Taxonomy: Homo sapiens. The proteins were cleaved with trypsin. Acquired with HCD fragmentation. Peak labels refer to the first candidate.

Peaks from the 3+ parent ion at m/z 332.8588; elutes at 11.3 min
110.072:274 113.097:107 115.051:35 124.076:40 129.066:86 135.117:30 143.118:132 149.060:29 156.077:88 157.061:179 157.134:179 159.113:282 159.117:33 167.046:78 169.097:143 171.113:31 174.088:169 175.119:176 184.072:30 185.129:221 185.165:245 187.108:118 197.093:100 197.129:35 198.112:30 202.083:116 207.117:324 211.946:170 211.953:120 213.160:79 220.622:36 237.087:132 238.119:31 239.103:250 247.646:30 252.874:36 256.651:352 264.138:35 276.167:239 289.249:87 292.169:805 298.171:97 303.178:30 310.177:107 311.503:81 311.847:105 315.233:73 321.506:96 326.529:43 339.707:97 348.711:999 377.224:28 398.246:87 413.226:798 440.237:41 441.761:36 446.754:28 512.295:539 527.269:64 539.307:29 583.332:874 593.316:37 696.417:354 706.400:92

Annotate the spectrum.
175.119 = y1 | 276.167 = y2 | 413.226 = y3 | 207.117 = y3++ | 512.295 = y4 | 256.651 = y4++ | 583.332 = y5 | 292.169 = y5++ | 696.417 = y6 | 348.711 = y6++ | 398.246 = y7++ | 441.761 = y8++ | 202.083 = b2 | 198.112 = y3-H2O++ | 247.646 = y4-H2O++ | 339.707 = y6-H2O++ | 184.072 = b2-H2O | 174.088 = a2 | 143.118 = internal AV-CO | 157.134 = internal LA-CO | 159.113 = internal SV-CO | 169.097 = internal SV-H2O | 171.113 = internal AV | 185.129 = internal LA | 185.165 = internal VL-CO | 187.108 = internal SV | 213.160 = internal VL | 110.072 = imm H

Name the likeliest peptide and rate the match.
1. NSVLAVHTR | confident